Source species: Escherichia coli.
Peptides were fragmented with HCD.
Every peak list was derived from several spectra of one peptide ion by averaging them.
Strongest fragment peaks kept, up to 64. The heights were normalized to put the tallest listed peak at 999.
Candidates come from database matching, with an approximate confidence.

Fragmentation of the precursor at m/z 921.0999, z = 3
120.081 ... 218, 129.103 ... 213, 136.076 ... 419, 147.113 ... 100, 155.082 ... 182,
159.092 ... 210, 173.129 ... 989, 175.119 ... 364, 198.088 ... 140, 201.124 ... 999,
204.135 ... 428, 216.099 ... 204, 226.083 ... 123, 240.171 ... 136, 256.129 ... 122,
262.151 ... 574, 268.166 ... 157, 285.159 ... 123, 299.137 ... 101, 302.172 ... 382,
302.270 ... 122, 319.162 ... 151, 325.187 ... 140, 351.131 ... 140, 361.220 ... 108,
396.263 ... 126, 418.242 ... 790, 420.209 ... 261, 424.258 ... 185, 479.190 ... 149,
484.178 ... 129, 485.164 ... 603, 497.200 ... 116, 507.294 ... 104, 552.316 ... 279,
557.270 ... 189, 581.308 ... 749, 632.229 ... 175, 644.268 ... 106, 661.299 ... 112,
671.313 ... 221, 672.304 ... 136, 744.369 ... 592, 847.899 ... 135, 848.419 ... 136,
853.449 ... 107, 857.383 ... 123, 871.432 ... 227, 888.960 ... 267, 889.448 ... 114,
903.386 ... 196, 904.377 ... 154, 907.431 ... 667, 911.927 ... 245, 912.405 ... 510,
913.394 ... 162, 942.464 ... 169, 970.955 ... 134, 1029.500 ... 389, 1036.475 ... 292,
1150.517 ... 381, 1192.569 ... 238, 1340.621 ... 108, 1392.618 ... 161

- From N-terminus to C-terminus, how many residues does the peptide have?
  Its length is 24 residues.

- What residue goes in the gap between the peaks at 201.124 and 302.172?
  For a gap of 101.048, the match is threonine (T), with residue mass 101.048.

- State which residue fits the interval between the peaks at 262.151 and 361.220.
  That is a gap of 99.069, so it matches valine (V) (residue mass 99.068).

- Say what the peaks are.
  175.12 = y1 | 262.15 = y2 | 361.22 = y3 | 418.24 = y4 | 581.31 = y5 | 744.37 = y6 | 907.43 = y7 | 1036.48 = y8 | 1150.52 = y9 | 1392.62 = y11 | 201.12 = b2 | 302.17 = b3 | 173.13 = a2 | 155.08 = internal-PG | 256.13 = internal-TPG | 268.17 = internal-PGI | 285.16 = internal-GVQ | 325.19 = internal-PGIG | 424.26 = internal-PGIGV | 552.32 = internal-PGIGVQ | 136.08 = Imm-Y | 159.09 = Imm-W

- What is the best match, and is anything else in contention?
  TVTPGIGVQWNSENQNEYYYGVSR, 0.99

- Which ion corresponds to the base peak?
  m/z 201.124 = b2; the first 2 residues (TV), charge 1+.

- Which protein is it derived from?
  MltA-interacting protein (mipA, P0A908), residues 155 to 178.

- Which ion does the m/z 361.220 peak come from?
  The signal at m/z 361.220 corresponds to y3, namely the last 3 residues (VSR), charge 1+.

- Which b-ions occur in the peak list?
  b2 and b3.